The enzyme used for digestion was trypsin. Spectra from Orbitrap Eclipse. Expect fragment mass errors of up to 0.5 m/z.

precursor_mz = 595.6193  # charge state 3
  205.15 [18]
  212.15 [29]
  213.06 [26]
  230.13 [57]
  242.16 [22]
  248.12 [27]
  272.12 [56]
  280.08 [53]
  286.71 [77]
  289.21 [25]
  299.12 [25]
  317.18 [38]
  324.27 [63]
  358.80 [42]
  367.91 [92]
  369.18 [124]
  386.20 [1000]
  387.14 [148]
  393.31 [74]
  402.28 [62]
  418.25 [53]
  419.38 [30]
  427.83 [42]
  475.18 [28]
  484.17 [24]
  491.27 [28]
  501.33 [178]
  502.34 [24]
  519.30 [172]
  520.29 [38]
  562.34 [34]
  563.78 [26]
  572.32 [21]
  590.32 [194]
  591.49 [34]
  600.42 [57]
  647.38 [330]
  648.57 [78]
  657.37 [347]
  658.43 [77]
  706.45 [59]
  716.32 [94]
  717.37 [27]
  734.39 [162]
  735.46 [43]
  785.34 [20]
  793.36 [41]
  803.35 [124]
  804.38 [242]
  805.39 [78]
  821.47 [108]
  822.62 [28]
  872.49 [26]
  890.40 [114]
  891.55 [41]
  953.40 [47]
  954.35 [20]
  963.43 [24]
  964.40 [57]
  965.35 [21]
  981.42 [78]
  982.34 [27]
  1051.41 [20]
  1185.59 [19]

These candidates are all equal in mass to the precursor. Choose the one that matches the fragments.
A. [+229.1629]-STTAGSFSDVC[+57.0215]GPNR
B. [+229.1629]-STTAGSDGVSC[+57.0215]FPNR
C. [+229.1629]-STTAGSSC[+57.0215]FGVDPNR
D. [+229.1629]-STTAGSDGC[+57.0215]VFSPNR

[+229.1629]-STTAGSSC[+57.0215]FGVDPNR, option C.

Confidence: confident, 99%
Explained peaks: 272.12 (y2-17); 317.18 (b1); 367.91 (b6^2); 369.18 (y3-17); 386.20 (y3); 387.14 (y3 13C); 418.25 (b2); 484.17 (y4-17); 501.33 (y4 or b3-18); 519.30 (b3); 520.29 (b3 13C); 562.34 (a4); 572.32 (b4-18); 590.32 (b4); 591.49 (b4 13C); 600.42 (y5); 647.38 (b5); 648.57 (b5 13C); 657.37 (y6); 658.43 (y6 13C); 716.32 (b6-18); 717.37 (b6-18 13C); 734.39 (b6); 735.46 (b6 13C); 803.35 (b7-18); 804.38 (y7); 805.39 (y7 13C); 821.47 (b7); 822.62 (b7 13C); 963.43 (b8-18); 964.40 (y8); 965.35 (y8 13C); 981.42 (b8); 982.34 (b8 13C); 1051.41 (y9); 1185.59 (b10)